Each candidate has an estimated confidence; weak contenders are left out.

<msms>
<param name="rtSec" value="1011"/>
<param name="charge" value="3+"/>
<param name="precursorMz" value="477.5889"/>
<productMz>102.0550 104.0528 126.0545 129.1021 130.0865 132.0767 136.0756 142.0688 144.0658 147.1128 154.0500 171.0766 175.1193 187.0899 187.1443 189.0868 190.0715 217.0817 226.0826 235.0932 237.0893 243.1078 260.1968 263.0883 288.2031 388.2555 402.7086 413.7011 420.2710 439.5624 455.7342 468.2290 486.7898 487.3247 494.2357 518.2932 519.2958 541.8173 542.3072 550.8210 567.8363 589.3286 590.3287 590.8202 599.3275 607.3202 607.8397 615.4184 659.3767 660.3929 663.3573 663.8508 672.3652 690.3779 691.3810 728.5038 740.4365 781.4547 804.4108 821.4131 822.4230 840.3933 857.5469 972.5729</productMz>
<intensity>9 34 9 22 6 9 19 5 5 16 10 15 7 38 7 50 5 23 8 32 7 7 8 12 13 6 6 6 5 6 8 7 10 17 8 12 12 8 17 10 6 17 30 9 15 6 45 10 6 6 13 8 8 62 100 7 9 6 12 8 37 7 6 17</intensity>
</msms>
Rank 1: SENQDELKVQIK 99%
Mods: none | Elemental formula: C60H103N17O23 | Explained intensity: 35% | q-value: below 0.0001 | From protein: Uncharacterized protein (Amuc_2141, B2UPS1) | Neutral mass: 1429.745 Da
Fragment matches: {"y1": 147.1128, "y2": 260.1968, "y3": 388.2555, "y4": 487.3247, "y5": 615.4184, "y6": 728.5038, "y7": 857.5469, "y8": 972.5729, "y8^2": 486.7898, "y9^2": 550.8210, "y10^2": 607.8397, "y11^2": 672.3652, "b2": 217.0817, "y1-H2O": 129.1021, "y1-NH3": 130.0865, "y7-H2O^2": 420.2710, "y9-H2O^2": 541.8173, "y9-NH3^2": 542.3072, "y10-NH3^2": 599.3275, "y11-H2O^2": 663.3573, "y11-NH3^2": 663.8508, "a2": 189.0868, "imm(E)": 102.0550}
Further peaks fit a co-eluting peptide: MMTATEIR [z=2] - y1 175.1193, b2 263.0883, y2 288.2031, y4 518.2932, y5 589.3286, y6 690.3779, y7 821.4131

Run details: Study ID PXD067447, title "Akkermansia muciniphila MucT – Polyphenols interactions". The biological source of the sample is Akkermansia muciniphila ATCC BAA-835. The sample was digested using trypsin. Acquired on Orbitrap Exploris 480 with HCD.